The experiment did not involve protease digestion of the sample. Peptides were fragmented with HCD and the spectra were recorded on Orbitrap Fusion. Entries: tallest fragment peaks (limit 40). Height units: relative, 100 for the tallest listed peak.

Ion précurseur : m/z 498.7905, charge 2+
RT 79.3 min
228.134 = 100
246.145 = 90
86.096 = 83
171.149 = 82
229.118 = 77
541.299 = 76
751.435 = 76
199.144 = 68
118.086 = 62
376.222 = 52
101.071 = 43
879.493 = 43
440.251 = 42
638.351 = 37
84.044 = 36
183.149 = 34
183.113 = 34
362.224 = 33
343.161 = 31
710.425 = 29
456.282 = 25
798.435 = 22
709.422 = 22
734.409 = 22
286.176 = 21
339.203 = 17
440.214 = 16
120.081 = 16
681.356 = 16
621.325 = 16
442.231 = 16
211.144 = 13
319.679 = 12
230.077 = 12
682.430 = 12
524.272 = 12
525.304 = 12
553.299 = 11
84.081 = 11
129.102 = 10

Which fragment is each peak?
118.09: y1 +V
246.15: y2 +Q
456.28: y4 +PI
798.44: y7 +LDN
199.14: b2 +VV
541.30: b5 +LDN
638.35: b6 +P
751.44: b7 +I
879.49: b8 +Q
228.13: y2-H2O
229.12: y2-NH3
553.30: y5-NH3
524.27: b5-NH3
621.33: b6-NH3
734.41: b7-NH3
171.15: a2
183.15: int(PI-CO)
211.14: int(PI)
230.08: int(DN)
339.20: int(PIQ)
343.16: int(LDN)
440.21: int(LDNP)
442.23: int(VLDN)
84.04: immonium Q-NH3
86.10: immonium L/I
101.07: immonium Q

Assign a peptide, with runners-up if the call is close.
VVLDNPIQV, almost certain

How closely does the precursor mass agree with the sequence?
Theory gives m/z 498.7898; the error is then +1.3 ppm.

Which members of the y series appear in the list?
y1, y2, y4 and y7.

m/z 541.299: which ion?
Peak m/z 541.299 -> b5: the first 5 residues (VVLDN), charge 1+.